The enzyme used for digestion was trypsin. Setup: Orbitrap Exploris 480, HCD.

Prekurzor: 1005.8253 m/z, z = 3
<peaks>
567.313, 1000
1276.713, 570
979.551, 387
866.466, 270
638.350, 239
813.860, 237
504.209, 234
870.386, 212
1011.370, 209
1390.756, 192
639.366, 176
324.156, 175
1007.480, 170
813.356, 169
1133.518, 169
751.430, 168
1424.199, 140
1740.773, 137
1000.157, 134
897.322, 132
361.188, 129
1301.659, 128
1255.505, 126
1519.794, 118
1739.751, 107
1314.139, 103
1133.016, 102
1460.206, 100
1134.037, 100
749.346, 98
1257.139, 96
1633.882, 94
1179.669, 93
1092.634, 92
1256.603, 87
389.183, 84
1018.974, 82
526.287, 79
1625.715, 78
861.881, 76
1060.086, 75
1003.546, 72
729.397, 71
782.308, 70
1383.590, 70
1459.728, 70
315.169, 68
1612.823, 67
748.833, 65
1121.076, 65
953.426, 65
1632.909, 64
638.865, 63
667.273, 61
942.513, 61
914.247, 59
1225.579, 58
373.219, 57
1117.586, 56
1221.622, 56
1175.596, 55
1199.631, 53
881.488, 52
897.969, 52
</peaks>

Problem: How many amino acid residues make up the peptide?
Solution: 27 residues in total.

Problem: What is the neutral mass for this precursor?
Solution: 3014.454 Da, obtained as 3 × (m/z − 1.00728).

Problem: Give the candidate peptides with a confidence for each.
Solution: PAGYDYDDNPFKLENPSILDIAPPEPK
Confidence: 99%
Also possible: none close

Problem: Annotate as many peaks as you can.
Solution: 324.156 int. PPE; 361.188 a4; 389.183 b4; 504.209 b5; 526.287 int. PSILD; 567.313 y5; 638.350 y6; 638.865 y12(2+); 667.273 b6; 729.397 int. PFKLEN; 748.833 b13(2+); 751.430 y7; 782.308 b7; 813.356 b14(2+); 813.860 b14(2+) iso1; 861.881 b15-NH3(2+); 866.466 y8; 870.386 b15(2+); 897.322 b8; 953.426 b17-H2O(2+); 979.551 y9; 1000.157 precursor-NH3(3+); 1011.370 b9; 1018.974 b18(2+); 1060.086 y19(2+); 1092.634 y10; 1117.586 y20(2+); 1133.016 b20(2+); 1133.518 b20(2+) iso1; 1179.669 y11; 1255.505 b11; 1276.713 y12; 1314.139 y23(2+); 1383.590 b12; 1390.756 y13; 1424.199 y25(2+); 1459.728 y26(2+); 1519.794 y14; 1625.715 b14; 1632.909 y15; 1739.751 b15

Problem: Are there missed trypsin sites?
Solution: The number of missed sites is 1: after K12.

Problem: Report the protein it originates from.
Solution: AAA family ATPase (BHS09_14405, A0AAE6KS95), residues 4 to 30; the same sequence is also encoded elsewhere (other genes: 1).